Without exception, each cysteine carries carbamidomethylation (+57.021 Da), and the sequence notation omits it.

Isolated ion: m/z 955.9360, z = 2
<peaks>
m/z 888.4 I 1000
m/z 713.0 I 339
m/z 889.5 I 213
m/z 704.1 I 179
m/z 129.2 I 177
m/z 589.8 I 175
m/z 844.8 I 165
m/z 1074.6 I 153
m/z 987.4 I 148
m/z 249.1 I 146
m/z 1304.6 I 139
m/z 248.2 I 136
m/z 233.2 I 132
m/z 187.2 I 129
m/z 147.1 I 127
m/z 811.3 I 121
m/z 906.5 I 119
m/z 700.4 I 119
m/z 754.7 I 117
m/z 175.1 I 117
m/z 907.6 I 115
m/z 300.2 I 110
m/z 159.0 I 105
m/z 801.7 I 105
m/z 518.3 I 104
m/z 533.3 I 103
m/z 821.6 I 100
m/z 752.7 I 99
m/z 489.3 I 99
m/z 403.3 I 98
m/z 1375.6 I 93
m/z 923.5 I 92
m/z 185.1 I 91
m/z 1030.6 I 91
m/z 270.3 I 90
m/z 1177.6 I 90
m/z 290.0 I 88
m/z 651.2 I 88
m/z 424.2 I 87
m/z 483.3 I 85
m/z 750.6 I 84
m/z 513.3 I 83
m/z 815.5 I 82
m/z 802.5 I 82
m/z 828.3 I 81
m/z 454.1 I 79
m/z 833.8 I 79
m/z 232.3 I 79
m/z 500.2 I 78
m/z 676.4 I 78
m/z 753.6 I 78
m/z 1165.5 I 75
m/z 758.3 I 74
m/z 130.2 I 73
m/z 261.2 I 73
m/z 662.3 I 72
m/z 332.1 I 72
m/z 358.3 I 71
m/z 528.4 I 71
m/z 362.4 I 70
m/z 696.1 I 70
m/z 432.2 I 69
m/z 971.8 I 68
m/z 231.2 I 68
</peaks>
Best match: SVTM[Oxidation]TADDSVPEETSIGR
Match probability: 99%
Other possibilities: none in contention
PTMs: oxidation on M4 | Monoisotopic mass: 1909.8575 Da | Mass error: -0.0 ppm | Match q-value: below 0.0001 | Measured neutral mass: 1909.857 Da
Interpreted peaks:
888.4	y8
889.5	y8 isotope
1074.6	y10
987.4	y9
1304.6	y12
187.2	b2
175.1	y1
159.0	a2
518.3	b5-H2O
533.3	y5
1375.6	y13
270.3	b3-H2O
232.3	y2
662.3	y6
432.2	y4

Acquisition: The sample comes from Mycolicibacterium smegmatis. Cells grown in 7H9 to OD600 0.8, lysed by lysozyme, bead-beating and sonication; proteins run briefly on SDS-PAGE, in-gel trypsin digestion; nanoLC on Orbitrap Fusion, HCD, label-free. Sample details: material: whole cells; medium: Middlebrook 7H9; time: mid-exponential phase (OD600 0.8); genotype: wild type. The digestion used trypsin. The instrument in this experiment was Orbitrap Fusion. Fragment masses are of low resolution, good to about 0.5 m/z.